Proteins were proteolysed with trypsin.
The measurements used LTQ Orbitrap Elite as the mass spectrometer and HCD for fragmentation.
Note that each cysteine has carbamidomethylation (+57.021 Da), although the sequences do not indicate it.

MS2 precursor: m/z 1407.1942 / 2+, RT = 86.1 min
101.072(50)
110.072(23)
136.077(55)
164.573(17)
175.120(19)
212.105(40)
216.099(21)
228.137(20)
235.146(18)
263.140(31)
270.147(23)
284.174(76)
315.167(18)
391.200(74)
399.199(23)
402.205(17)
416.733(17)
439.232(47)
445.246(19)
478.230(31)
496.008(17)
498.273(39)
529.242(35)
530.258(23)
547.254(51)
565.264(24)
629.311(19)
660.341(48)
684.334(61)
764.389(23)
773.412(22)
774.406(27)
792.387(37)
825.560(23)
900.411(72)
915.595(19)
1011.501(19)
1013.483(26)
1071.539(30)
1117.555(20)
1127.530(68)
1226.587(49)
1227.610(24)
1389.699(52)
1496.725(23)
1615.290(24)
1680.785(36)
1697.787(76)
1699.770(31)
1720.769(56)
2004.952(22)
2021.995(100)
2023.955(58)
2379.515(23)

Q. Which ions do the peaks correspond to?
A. y2 284.17; y3 399.20; y4 498.27; y6 684.33; y8 900.41; y9 1013.48; y10 1127.53; y11 1226.59; y14 1496.73; y16 1697.79; y19 2022.00; y19 2+ 1011.50; b2 263.14; b3 391.20; b4 478.23; b5 565.26; b7 792.39; y16-NH3 1680.79; y19-NH3 2004.95; b5-H2O 547.25; b6-H2O 660.34; a2 235.15; int. NP 212.11; int. QS 216.10; int. VQ 228.14; int. VQS 315.17; int. INPN 439.23; imm. Q 101.07; imm. H 110.07; imm. Y 136.08

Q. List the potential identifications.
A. YVQSSINPNINSGNVVNLSEGEVDHK - 99%

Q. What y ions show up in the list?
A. y2, y3, y4, y6, y8, y9, y10, y11, y14, y16 and y19.

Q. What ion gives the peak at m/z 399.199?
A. Peak at m/z 399.199, assigned y3: the last 3 residues (DHK), charge 1+.